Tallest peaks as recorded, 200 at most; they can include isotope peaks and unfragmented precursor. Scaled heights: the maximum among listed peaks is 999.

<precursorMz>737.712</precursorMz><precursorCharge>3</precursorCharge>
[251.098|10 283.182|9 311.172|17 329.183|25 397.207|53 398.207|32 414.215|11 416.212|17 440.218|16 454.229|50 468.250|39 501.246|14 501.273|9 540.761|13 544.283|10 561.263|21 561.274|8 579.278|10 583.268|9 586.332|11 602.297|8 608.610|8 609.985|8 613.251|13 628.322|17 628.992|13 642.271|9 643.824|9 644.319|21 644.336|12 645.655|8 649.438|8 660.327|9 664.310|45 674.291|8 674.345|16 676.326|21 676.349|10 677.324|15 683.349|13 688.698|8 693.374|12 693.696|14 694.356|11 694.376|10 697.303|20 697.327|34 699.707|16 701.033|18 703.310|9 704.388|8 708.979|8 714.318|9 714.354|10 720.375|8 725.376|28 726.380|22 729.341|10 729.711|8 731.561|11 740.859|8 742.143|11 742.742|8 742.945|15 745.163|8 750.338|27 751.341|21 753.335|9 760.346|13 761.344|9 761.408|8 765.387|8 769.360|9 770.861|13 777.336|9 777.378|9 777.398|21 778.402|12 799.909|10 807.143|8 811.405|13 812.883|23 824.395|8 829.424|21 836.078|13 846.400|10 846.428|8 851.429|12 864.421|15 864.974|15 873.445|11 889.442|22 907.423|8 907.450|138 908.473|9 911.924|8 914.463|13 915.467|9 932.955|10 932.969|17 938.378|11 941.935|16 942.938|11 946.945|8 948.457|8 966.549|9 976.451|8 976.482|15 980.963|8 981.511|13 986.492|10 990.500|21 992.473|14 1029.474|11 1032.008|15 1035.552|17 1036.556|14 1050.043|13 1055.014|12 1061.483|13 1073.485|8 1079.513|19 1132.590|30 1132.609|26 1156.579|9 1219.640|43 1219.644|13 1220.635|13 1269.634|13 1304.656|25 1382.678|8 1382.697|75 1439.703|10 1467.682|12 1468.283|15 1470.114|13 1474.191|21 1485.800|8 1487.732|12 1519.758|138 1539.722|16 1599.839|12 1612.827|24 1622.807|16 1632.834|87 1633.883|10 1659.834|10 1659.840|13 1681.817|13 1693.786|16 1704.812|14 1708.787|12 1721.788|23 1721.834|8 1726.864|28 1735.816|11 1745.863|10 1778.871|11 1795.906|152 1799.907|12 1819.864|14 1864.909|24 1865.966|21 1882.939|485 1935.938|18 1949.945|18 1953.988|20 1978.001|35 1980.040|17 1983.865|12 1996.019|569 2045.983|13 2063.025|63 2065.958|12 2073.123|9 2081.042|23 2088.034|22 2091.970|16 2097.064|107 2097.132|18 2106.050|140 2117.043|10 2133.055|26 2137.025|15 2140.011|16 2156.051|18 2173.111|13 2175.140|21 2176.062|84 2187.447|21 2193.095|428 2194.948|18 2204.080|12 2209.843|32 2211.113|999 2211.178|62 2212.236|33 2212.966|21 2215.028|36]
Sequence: NTLSYLHYSPKPINDAYSK - firm, 99%
Mods: none | Chemical formula: C101H151N25O31 | Monoisotopic mass: 2210.1008 Da | Matched intensity: 54% | Bond coverage: 16 of 18
Identified fragments: 311.172 (b3-H2O+); 329.183 (b3+); 397.207 (y3+); 414.215 (YLH internal); 416.212 (b4+); 454.229 (y8++); 468.250 (y4+); 501.246 (SYLH internal); 561.263 (b5-H2O+); 579.278 (b5+); 583.268 (y5+); 643.824 (b11-H2O++); 644.319 (b11-NH3++); 674.345 (b6-H2O+); 683.349 (y12-NH3++); 697.303 (y6+); 811.405 (b7-H2O+); 829.424 (b7+); 889.442 (y8-H2O+); 907.450 (y8+); 932.969 (y16-H2O++); 980.963 (b17-NH3++); 992.473 (b8+); 1035.552 (y9+); 1036.556 (y9+ M+1); 1079.513 (b9+); 1132.609 (y10+); 1219.640 (y11+); 1220.635 (y11+ M+1); 1304.656 (b11+); 1382.697 (y12+); 1519.758 (y13+); 1632.834 (y14+); 1726.864 (b15-NH3+); 1778.871 (y15-NH3+); 1795.906 (y15+); 1864.909 (y16-H2O+); 1882.939 (y16+); 1978.001 (b17+); 1996.019 (y17+); 2097.064 (y18+); 2211.113 (prec+)

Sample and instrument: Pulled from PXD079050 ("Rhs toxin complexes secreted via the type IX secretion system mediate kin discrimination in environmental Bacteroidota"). Organism of origin: Chryseobacterium nematophagum. Recorded for this sample: material: culture supernatant (secreted proteins); time: overnight culture; extract: TCA precipitation. The digestion used trypsin. The data come from timsTOF HT.